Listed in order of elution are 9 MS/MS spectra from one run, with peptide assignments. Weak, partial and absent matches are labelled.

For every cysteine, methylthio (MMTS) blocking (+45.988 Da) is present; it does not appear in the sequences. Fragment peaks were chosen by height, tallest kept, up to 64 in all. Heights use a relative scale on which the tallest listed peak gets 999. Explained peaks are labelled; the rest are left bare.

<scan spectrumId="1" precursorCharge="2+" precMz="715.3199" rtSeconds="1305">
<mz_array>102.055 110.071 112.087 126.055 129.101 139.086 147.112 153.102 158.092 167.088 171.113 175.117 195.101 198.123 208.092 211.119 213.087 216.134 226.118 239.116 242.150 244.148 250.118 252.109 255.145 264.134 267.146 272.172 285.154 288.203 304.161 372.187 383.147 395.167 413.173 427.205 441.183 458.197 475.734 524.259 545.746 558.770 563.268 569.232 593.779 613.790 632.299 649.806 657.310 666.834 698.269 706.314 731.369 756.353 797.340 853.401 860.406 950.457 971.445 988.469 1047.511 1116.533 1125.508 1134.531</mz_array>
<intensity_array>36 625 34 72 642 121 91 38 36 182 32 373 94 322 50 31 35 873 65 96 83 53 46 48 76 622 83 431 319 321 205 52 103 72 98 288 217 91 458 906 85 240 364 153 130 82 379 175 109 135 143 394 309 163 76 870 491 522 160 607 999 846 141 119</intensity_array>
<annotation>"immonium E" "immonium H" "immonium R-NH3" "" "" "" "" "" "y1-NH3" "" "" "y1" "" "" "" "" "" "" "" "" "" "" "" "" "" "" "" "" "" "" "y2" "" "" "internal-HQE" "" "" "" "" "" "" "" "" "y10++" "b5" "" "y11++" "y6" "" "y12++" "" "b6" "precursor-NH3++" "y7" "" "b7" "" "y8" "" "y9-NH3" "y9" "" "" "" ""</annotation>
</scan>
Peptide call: DSTHQEVGAAEER via the M+1 peak
Confidence in the match: 99%
Could also be: none
Modifications: none | Theoretical neutral mass: 1427.6277 Da

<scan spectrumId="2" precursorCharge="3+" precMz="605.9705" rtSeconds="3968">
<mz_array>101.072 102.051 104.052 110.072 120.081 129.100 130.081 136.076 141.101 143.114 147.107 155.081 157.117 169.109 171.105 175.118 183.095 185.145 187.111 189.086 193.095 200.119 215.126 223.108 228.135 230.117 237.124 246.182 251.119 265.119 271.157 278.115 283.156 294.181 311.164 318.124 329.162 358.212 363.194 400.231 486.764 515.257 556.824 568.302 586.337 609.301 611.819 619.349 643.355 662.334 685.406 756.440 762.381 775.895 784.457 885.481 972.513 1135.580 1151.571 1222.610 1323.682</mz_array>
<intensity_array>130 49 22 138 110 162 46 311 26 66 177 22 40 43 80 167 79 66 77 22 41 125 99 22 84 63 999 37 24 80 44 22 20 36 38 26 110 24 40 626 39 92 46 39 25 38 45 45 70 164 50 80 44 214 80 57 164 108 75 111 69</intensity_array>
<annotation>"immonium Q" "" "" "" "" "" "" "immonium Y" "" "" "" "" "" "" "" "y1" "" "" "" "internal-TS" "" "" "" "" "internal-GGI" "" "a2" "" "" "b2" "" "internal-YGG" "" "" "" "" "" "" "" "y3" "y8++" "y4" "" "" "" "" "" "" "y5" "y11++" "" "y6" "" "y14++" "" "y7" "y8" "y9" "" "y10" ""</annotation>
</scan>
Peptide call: TYGGITSYSELKDPQR via the M+1 peak
Confidence in the match: 99%
Could also be: none
Modifications: none | Theoretical neutral mass: 1813.8846 Da

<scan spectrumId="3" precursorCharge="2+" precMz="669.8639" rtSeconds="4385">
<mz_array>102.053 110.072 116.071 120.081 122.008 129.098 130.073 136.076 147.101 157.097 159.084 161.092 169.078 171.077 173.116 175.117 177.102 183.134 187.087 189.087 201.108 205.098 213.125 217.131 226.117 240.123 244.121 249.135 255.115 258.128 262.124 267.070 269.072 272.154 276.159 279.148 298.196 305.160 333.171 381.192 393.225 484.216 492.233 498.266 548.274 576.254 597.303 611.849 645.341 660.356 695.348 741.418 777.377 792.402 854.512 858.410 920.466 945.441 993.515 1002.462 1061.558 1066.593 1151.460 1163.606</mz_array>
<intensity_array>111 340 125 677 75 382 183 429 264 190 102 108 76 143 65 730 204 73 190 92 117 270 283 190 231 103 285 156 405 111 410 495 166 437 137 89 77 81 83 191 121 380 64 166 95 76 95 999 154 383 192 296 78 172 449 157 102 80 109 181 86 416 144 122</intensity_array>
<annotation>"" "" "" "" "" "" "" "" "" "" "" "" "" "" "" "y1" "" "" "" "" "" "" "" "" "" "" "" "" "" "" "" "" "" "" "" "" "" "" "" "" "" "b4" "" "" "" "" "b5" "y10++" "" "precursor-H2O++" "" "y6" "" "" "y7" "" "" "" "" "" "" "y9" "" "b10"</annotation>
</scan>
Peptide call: DRPDLPQLVER via the M+1 peak
Confidence in the match: 98%
Could also be: none
Modifications: none | Theoretical neutral mass: 1336.7099 Da

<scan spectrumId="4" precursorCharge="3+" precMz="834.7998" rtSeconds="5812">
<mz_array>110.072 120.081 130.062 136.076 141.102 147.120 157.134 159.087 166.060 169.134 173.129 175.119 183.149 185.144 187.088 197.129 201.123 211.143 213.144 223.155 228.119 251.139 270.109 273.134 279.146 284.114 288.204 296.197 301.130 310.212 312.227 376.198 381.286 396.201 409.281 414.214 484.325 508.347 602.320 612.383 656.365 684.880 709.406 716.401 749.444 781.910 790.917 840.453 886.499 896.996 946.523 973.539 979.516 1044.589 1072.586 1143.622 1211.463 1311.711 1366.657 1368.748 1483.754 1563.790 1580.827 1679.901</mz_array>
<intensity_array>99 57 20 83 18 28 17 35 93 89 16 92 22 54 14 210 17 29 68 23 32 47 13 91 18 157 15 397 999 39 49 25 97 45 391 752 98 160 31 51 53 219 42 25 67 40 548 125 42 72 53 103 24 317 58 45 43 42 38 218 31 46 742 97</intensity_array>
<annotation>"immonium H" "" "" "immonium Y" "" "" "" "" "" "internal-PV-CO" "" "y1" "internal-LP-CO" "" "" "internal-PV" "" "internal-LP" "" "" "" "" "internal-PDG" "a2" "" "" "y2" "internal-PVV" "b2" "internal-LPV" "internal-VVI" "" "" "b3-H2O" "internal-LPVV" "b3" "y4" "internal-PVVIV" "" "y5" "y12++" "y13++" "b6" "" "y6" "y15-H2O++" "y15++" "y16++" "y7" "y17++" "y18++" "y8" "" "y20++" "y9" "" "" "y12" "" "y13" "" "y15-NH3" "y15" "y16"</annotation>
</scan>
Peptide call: YHLPVVIVPDGPAAVSHHQPVLR via the M+1 peak
Confidence in the match: 99%
Could also be: none
Modifications: none | Theoretical neutral mass: 2500.3703 Da

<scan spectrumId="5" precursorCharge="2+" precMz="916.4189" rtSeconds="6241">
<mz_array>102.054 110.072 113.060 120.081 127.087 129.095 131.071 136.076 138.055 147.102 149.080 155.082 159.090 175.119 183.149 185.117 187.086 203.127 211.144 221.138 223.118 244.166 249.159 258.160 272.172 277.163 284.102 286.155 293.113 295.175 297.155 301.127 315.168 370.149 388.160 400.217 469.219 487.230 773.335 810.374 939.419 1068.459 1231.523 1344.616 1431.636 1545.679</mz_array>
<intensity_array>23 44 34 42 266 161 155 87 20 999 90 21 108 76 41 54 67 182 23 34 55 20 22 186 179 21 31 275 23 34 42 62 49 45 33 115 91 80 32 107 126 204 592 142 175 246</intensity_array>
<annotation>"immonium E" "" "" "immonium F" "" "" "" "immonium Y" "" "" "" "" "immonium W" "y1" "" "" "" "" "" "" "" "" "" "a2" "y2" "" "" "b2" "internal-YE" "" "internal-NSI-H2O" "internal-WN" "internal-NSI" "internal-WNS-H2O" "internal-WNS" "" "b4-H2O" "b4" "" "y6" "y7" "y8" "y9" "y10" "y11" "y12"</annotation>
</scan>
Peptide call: VWNSIYEENCFKPR via the M+1 peak
Confidence in the match: 99%
Could also be: none
Modifications: only the fixed ones | Theoretical neutral mass: 1829.8229 Da

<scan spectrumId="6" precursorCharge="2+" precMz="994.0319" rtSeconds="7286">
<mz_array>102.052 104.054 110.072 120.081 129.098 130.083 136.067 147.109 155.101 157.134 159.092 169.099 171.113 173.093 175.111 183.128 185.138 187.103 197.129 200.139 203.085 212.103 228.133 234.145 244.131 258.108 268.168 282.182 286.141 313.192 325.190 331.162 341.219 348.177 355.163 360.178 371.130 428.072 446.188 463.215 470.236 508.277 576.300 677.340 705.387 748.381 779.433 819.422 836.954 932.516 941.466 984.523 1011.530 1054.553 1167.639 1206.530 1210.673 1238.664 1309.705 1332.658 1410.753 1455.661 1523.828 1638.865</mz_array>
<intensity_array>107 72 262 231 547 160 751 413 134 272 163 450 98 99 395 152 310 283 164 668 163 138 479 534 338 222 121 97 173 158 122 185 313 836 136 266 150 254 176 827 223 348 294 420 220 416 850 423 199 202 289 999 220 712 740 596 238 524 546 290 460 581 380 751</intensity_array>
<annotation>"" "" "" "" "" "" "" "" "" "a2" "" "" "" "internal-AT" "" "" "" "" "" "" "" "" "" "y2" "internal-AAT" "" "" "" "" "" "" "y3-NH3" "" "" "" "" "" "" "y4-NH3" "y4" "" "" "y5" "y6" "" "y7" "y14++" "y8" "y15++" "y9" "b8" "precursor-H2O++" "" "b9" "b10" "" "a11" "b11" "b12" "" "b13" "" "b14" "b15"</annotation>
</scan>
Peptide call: AIEDLRDQILAATIDNSK via the M+1 peak
Confidence in the match: 99%
Could also be: none
Modifications: none | Theoretical neutral mass: 1985.0429 Da

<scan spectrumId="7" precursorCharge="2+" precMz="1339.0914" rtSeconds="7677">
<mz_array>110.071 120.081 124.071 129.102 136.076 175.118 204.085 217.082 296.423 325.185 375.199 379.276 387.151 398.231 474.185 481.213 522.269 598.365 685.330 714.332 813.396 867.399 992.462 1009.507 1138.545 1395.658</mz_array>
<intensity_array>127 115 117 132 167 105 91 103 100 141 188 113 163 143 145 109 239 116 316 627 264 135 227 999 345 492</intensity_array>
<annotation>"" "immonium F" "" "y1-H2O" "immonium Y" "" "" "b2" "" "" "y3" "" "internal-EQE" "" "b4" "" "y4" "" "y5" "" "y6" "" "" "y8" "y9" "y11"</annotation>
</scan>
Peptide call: SEQEEYESEGIAWEPVQYFNNK via the M+1 peak
Confidence in the match: 90%
Could also be: none
Modifications: none | Theoretical neutral mass: 2675.1664 Da

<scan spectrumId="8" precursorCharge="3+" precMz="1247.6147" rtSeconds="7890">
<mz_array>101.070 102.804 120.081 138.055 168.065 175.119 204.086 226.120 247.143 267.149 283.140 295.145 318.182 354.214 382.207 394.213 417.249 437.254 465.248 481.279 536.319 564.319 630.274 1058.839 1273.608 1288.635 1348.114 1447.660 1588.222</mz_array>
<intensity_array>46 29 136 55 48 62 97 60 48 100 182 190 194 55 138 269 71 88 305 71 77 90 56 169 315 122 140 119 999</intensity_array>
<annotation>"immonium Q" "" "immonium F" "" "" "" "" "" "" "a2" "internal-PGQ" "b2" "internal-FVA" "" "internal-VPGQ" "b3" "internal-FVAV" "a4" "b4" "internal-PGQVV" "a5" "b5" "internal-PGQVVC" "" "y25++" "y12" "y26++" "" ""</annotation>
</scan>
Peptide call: FFVAVPGQVVCPQGSGGTELTSDKPAQESFSQGPLK via the M+2 peak
Confidence in the match: 60%
Could also be: none

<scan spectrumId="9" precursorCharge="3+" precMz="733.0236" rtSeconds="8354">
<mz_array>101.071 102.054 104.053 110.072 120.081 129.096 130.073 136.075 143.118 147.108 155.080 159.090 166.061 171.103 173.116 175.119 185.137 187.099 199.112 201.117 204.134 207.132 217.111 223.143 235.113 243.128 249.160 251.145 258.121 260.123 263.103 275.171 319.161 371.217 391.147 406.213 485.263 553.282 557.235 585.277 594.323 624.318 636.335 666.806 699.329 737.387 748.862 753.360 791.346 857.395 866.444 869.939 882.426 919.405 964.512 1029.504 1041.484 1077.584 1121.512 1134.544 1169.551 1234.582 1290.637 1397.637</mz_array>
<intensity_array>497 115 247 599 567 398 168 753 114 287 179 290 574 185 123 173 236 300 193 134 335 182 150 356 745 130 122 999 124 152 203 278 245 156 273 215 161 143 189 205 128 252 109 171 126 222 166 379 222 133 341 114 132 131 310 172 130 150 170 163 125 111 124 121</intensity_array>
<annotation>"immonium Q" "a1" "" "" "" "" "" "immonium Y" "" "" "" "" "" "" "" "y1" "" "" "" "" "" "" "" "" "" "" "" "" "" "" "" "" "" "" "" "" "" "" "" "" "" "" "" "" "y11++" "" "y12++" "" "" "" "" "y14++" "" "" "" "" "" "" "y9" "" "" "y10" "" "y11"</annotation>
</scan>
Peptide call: ESIEQ[Deamidated]LVYLCQTDKEPVR
Confidence in the match: 40%
Could also be: none

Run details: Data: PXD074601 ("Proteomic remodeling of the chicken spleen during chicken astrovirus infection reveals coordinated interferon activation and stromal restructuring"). The sample originates from Gallus gallus. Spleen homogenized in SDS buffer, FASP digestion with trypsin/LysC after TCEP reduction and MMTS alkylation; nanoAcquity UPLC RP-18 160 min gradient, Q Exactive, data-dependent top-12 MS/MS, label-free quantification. Sample conditions: strain: specific-pathogen-free White Leghorn; material: spleen; time: 4 days post-infection. Digestion of the proteins employed trypsin. MS used: Q Exactive.